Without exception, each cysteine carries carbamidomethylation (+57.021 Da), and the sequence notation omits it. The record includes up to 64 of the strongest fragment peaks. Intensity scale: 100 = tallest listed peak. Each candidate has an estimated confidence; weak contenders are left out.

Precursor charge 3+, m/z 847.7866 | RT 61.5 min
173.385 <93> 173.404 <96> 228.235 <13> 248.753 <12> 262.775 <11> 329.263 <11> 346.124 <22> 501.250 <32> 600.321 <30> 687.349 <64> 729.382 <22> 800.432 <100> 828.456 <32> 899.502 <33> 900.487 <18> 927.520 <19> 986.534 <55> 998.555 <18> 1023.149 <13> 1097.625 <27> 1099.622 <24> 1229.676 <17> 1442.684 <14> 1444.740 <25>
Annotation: 501.250: y3, 600.321: y4, 687.349: y5, 800.432: y6, 899.502: y7, 986.534: y8, 1099.622: y9, 1444.740: y12, 729.382: b8, 828.456: b9, 927.520: b10, 998.555: b11, 1097.625: b12, 346.124: int SEE
ID: VASSVDAVVVAVSEELSVISVYYR, probability 0.99
Chemical formula: C114H185N27O38
Theoretical neutral mass: 2540.3374 Da
Error: +0.2 ppm
Backbone bonds with an ion: 12 of 23
Protein's organism: Ferrimicrobium acidiphilum
Neutral mass: 2540.338 Da
Order taken from the database: V1-V8, S13-E15, Y22-R24

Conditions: Organism: Ferrimicrobium acidiphilum DSM 19497. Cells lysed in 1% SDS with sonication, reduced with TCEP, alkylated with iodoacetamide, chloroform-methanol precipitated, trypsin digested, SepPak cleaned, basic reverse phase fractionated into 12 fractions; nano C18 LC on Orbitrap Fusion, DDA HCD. Enzyme used for proteolysis: trypsin. The peptide ions were fragmented by HCD; the mass spectrometer was Orbitrap Fusion.